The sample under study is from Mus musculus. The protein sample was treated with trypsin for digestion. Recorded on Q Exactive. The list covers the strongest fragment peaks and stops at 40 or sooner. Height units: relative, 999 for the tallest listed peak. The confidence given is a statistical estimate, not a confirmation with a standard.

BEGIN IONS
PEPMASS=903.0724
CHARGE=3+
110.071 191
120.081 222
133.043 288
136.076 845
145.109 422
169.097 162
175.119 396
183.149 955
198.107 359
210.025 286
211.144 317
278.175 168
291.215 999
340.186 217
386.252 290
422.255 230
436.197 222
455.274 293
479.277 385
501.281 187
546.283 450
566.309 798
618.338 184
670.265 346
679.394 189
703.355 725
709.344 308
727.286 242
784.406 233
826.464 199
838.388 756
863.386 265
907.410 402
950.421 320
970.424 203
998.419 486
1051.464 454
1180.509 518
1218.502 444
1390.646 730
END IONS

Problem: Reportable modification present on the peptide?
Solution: Yes. Modification entry: an iTRAQ 4-plex tag on the N-terminus, carbamidomethylation on C3, carbamidomethylation on C6, carbamidomethylation on C15 and carbamidomethylation on C20.

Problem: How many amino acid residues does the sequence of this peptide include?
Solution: 21 residues in total.

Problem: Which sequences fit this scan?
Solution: (+144.10)-LQC(+57.02)YEC(+57.02)YGVPIETSC(+57.02)PAVTC(+57.02)R, probability 99%

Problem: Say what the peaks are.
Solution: 175.119 = y1, 436.197 = y3, 703.355 = y6, 863.386 = y7, 950.421 = y8, 1051.464 = y9, 1180.509 = y10, 1390.646 = y12, 386.252 = b2, 546.283 = b3, 709.344 = b4, 838.388 = b5, 998.419 = b6, 1218.502 = b8, 970.424 = a6, 169.097 = int(PA), 183.149 = int(PI-CO), 211.144 = int(PI), 340.186 = int(PIE), 133.043 = C(cam) immonium, 136.076 = Y immonium, 145.109 = cleaved tag

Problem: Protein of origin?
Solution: Lymphocyte antigen 6C1 (Ly6c1, P0CW02), residues 27 to 47 (other genes whose proteins hold it: 2).

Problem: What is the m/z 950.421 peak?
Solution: m/z 950.421 is due to y8, that is, the last 8 residues (SCPAVTCR), charge 1+.